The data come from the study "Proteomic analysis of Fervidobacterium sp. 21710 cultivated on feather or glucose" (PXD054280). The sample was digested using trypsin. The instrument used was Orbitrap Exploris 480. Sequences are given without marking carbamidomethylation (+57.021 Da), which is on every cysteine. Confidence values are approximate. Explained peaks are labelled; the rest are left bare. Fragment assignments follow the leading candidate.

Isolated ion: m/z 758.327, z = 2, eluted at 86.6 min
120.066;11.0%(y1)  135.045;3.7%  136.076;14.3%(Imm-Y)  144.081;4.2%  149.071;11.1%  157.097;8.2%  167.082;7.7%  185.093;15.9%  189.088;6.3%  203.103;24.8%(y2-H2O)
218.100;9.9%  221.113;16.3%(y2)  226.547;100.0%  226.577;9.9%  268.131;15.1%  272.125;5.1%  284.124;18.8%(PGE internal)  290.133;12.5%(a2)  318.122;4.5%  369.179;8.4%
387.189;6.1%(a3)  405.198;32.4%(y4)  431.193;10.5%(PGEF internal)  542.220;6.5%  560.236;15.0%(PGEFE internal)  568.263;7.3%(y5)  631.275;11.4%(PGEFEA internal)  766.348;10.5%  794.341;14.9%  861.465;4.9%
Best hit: WMPGEFEAYPSTT
Conf.: probable, 90%
Mods: none
Backbone bonds with an ion: 4 of 12
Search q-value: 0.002
Order taken from the database: W1-A8, P10-S11